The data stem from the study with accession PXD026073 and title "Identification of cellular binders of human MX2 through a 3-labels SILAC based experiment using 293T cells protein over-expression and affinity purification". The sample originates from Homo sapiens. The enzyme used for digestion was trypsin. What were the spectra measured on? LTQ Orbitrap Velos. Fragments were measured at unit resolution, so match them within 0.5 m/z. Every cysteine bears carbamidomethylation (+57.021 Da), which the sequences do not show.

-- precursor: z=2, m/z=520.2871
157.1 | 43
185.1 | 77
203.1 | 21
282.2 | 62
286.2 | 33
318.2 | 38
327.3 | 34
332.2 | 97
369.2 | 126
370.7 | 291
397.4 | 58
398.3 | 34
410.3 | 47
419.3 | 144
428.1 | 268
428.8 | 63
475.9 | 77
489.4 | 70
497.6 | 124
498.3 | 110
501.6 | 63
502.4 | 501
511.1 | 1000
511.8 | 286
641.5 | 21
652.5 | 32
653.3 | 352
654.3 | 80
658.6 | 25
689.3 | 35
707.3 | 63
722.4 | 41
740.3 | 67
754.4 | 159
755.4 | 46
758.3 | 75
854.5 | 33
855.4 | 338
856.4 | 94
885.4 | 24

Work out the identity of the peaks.
318.2: y2 +YK(+8)
653.3: y5 +PTH
327.3: y5++
754.4: y6 +T
855.4: y7 +T
428.1: y7++
185.1: b2 +AL
286.2: b3 +T
722.4: b7
885.4: b8 +Y
419.3: y7-H2O++
369.2: b4-H2O
157.1: a2
511.1: parent-H2O++
654.3: y5 13C
755.4: y6 13C
856.4: y7 13C

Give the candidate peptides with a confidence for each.
ALTTPTHYK(+8), 0.99

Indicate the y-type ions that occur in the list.
y2, y5, y6 and y7.